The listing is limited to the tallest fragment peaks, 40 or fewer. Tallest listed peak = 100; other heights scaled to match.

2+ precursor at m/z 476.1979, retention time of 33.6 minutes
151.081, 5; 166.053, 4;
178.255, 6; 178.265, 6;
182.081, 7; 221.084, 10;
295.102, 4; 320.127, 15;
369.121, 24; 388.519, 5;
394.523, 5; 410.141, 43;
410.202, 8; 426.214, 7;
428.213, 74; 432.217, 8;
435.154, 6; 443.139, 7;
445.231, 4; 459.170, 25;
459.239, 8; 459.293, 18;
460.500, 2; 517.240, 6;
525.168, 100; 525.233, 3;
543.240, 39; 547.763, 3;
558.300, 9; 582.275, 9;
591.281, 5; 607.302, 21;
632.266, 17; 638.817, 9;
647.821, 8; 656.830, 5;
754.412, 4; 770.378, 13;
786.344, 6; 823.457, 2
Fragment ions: 166.053 (y1), 320.127 (y3), 435.154 (y4), 517.240 (b5), 632.266 (b6), 786.344 (b8)
Rank 1: NPAYADPGM[Oxidation] (85%) or TMVNADPM[Oxidation]G (5%)
PTMs: oxidation on M9; Bonds covered: 3 of 8; Measured neutral mass: 950.381 Da; Residues whose order the peaks leave open: N1-A5, P7-G8

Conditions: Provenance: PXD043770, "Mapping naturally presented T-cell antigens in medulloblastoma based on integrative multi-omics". In terms of species, the sample is from Homo sapiens. These peptides were analyzed without prior protease digestion. Acquisition: CID on Orbitrap Fusion Lumos.